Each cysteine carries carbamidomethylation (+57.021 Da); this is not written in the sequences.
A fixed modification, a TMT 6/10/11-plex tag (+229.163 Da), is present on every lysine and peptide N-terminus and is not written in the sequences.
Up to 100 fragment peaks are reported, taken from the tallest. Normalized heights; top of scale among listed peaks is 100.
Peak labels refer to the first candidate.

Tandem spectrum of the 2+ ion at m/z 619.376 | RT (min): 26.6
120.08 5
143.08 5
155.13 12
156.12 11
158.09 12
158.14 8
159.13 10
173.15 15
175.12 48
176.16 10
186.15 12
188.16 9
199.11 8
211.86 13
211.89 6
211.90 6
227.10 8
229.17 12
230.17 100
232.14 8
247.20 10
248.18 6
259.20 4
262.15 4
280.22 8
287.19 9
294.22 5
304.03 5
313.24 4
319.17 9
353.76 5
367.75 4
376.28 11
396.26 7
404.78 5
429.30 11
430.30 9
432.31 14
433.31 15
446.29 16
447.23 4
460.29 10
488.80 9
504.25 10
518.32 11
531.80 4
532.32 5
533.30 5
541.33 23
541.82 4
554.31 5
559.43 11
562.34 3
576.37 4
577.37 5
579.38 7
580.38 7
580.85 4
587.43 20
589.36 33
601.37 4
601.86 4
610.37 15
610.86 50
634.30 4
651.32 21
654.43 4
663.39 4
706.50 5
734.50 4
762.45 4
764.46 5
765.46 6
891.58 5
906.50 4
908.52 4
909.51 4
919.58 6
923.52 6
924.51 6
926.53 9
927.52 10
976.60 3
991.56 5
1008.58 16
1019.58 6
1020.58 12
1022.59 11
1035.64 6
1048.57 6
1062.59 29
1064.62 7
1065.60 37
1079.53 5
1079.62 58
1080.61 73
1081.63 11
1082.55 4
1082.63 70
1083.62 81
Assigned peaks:
* 120.08 = imm. F
* 158.09 = y1-NH3
* 175.12 = y1
* 230.17 = whole tag
* 262.15 = y2
* 319.17 = y3
* 447.23 = y4
* 460.29 = b4 2+
* 488.80 = b5 2+
* 504.25 = y5
* 532.32 = b6 2+
* 559.43 = a1
* 587.43 = b1
* 610.37 = p-H2O 2+
* 610.86 = p-NH3 2+
* 634.30 = y6-NH3
* 651.32 = y6
* 706.50 = a2
* 734.50 = b2
* 891.58 = a4
* 919.58 = b4
* 976.60 = b5
Assignment: KFGQGSR (99%)
Modifications: only the fixed ones
Chemical formula: C49[13C]8H94N14[15N]2O14
Calculated monoisotopic mass: 1236.7344 Da
Bonds covered: 6 of 6
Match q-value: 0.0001
Organism: Mus musculus
Neutral mass: 1236.737 Da
Residues the ladder does not order: none

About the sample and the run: The sample was sourced from Mus musculus. Sample conditions: material: liver. Protein cleavage by trypsin. Spectrometer: Q Exactive HF.